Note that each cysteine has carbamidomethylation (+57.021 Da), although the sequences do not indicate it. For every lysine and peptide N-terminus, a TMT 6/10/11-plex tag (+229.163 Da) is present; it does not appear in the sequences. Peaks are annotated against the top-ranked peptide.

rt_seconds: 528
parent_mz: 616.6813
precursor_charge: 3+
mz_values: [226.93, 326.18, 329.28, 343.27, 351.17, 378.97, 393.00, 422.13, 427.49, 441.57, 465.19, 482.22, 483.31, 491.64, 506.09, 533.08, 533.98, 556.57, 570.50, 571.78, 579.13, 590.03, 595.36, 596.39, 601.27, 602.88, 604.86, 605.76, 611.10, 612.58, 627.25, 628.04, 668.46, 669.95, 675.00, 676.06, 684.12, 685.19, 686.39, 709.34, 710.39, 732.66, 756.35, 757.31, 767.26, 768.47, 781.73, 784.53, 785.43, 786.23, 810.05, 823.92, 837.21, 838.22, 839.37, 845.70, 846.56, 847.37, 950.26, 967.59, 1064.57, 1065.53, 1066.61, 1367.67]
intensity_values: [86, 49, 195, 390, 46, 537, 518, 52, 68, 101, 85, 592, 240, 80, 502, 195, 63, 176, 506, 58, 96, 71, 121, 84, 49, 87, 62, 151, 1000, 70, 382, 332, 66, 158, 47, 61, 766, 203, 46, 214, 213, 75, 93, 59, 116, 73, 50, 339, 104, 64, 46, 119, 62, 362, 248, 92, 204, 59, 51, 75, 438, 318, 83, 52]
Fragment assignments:
- 482.22: y4
- 595.36: y5 +L
- 709.34: y6 +N
- 838.22: y7 +E
- 967.59: y8 +E
- 1064.57: y9 +P
- 533.08: y9(2+)
- 343.27: b4(2+)
- 784.53: b5 +V
- 393.00: b5(2+)
- 441.57: b6(2+) +P
- 506.09: b7(2+) +E
- 570.50: b8(2+) +E
- 627.25: b9(2+) +N
- 684.12: b10(2+) +L
- 732.66: b11(2+) +P
- 465.19: y4-NH3
- 767.26: b5-NH3
- 675.00: b10-H2O(2+)
- 756.35: a5
- 483.31: y4 13C
- 785.43: b5 13C
- 839.37: y7 13C
- 1065.53: y9 13C
Sequence: RQNGVPEENLPPIR (prob. 99%)
Molecular formula: C77[13C]4H135N24[15N]O24
Error: +0.2 ppm
Backbone bonds with an ion: 8 of 13
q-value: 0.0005
From protein: RNA polymerase II-associated protein 3 (RPAP3, Q9H6T3)
Residues the ladder does not order: R1-G4, P12-R14

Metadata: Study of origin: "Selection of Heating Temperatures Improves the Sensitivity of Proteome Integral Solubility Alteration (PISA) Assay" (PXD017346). The sample derives from Homo sapiens. The study evaluates how the choice of heating temperatures affects the sensitivity of the proteome integral solubility alteration (PISA) thermal shift assay. Human cell line lysate was treated with a ligand (here 10 mM NAD) or control, heated at selected temperatures (52 and 54 °C), and the soluble fractions were compared by TMT-based quantitative proteomics. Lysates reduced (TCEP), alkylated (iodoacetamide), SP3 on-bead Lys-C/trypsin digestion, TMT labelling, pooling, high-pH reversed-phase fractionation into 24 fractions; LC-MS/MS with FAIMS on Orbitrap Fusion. Conditions of this sample: material: cell line lysate. The digestion used trypsin. The instrument was Orbitrap Fusion, and the fragmentation method was CID. MS2 resolution: low (0.5 m/z tolerance).